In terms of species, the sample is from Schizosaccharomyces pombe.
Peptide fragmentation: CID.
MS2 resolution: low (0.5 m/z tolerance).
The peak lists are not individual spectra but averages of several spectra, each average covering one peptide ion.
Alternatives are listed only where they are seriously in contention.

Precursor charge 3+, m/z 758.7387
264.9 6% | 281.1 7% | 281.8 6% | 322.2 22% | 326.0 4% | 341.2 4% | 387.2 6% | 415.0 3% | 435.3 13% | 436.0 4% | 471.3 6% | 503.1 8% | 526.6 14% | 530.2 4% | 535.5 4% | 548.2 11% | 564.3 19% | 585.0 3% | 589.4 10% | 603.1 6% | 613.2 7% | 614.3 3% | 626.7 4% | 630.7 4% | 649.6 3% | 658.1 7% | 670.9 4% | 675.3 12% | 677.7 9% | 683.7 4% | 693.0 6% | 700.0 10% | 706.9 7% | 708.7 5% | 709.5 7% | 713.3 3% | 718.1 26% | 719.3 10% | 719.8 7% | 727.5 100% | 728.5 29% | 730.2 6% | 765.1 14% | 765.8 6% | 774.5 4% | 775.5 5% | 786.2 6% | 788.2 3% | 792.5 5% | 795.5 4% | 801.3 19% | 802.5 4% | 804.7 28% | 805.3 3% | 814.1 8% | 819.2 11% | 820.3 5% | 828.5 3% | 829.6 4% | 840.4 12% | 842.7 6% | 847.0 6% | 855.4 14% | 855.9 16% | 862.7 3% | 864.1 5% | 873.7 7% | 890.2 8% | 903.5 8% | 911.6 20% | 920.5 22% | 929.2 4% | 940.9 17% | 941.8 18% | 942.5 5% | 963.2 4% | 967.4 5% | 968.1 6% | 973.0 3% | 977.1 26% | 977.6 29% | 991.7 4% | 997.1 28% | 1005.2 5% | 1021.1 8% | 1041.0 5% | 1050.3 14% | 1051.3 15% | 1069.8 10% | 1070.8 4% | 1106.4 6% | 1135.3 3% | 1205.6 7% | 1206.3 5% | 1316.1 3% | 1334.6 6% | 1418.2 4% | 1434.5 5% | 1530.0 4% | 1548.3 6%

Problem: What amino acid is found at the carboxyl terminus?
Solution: R, that is, arginine.

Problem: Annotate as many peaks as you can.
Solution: 322.2 y2 +FR; 564.3 y4 +EL; 727.5 y5 +Y; 840.4 y6 +L; 1069.8 y8 +QT; 693.0 y11^2 +TDV; 864.1 y15^2; 548.2 b5; 991.7 b10; 1205.6 b12 +DV; 718.1 b14^2 +QT; 774.5 b15^2 +L; 855.9 b16^2 +Y; 977.1 b18^2 +EL; 435.3 y3 or b4; 911.6 b17-H2O^2 or y16-H2O^2; 920.5 y16^2 or b17^2; 1070.8 y8 M+1

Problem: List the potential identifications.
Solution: TYLGLTGLATDVQTLYELFR
Estimated confidence: very high
Next best: n/a

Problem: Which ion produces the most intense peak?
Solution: The ion observed at m/z 727.5 is y5. It represents the last 5 residues (YELFR), charge 1+.